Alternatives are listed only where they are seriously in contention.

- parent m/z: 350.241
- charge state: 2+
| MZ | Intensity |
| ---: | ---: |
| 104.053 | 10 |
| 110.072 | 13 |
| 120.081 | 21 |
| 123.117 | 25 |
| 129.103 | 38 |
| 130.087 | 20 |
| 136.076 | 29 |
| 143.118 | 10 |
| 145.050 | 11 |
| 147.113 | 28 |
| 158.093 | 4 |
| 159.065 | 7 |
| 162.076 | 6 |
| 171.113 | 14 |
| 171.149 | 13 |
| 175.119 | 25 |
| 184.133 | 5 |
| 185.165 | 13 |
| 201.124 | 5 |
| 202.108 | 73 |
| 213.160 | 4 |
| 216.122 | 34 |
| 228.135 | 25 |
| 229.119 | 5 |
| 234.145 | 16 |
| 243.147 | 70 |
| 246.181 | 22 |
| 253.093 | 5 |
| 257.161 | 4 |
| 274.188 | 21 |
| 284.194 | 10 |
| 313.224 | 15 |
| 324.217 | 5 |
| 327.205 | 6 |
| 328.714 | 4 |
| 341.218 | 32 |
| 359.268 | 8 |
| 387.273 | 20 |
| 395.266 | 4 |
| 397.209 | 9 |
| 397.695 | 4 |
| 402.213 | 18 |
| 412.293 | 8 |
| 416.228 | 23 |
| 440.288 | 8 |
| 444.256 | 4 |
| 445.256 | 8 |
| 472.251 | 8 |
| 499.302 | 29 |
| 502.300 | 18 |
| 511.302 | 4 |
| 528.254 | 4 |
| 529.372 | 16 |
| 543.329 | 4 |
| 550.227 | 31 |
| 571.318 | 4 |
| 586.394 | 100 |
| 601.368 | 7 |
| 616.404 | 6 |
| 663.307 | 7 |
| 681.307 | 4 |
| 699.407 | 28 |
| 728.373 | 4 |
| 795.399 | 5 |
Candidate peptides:
- LGGLLVK: very strong, 99%
PTMs: none | Elemental formula: C33H62N8O8 | Matched intensity: 32% | Residues whose order the peaks leave open: none
Fragment matches:
y1-H2O 129.103
y1-NH3 130.087
a2 143.118
y1 147.113
b2 171.113
b3 228.135
y2 246.181
a4 313.224
b4 341.218
y3 359.268
y5 529.372
y6 586.394

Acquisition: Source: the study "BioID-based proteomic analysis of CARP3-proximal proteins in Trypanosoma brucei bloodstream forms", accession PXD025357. The origin of the sample is Trypanosoma brucei. Experimental condition: material: cells; time: bloodstream form. The peptides result from digestion with trypsin. Instrument of acquisition: Q Exactive. Fragment peaks have been charge-reduced to 1+ wherever their charge could be determined.